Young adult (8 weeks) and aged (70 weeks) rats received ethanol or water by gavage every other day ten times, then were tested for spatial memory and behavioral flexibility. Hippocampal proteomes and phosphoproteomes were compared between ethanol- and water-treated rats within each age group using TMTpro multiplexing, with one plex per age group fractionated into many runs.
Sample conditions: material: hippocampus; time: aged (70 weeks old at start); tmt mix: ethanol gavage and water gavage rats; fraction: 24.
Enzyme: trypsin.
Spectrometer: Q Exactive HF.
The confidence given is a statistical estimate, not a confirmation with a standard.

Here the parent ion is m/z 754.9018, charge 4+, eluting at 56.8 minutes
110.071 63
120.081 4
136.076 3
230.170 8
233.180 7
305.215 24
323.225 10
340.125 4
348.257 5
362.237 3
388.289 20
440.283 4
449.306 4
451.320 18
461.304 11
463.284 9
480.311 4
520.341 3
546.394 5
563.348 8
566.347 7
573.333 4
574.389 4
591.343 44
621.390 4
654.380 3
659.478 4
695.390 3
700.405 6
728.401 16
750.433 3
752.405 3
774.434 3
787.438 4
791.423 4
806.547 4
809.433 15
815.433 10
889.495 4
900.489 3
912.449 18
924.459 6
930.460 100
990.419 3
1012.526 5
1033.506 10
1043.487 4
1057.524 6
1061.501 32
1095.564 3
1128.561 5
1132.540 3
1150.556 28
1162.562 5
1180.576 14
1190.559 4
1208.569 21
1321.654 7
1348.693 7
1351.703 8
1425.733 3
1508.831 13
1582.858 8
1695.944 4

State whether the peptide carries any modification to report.
Yes, it is modified: a TMTpro tag on the N-terminus, a TMTpro tag on K11 and a TMTpro tag on K19.

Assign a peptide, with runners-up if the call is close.
[TMTpro]-GTQHSDMFLLK[TMTpro]PEDGGEDK[TMTpro]
Assignment confidence: 0.99

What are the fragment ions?
451.320 is y1 +K[TMTpro], 566.347 is y2 +D, 695.390 is y3 +E, 752.405 is y4 +G, 809.433 is y5 +G, 924.459 is y6 +D, 1150.556 is y8 +PE, 1582.858 is y9 +K[TMTpro], 1695.944 is y10 +L, 362.237 is b1 +[TMTpro]-G, 463.284 is b2 +T, 591.343 is b3 +Q, 728.401 is b4 +H, 815.433 is b5 +S, 930.460 is b6 +D, 1061.501 is b7 +M, 1208.569 is b8 +F, 1321.654 is b9 +L, 791.423 is y5-H2O, 1132.540 is y8-H2O, 573.333 is b3-H2O, 912.449 is b6-H2O, 1043.487 is b7-H2O, 1190.559 is b8-H2O, 563.348 is a3, 700.405 is a4, 787.438 is a5, 1033.506 is a7, 1180.576 is a8, 340.125 is int. HSD, 546.394 is int. LK[TMTpro], 659.478 is int. LLK[TMTpro], 774.434 is int. K[TMTpro]PED, 806.547 is int. FLLK[TMTpro], 110.071 is Imm-H, 120.081 is Imm-F, 305.215 is intact tag

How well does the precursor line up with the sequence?
Since the calculated m/z is 754.9021, the error works out to -0.4 ppm.

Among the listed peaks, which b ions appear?
b1, b2, b3, b4, b5, b6, b7, b8 and b9.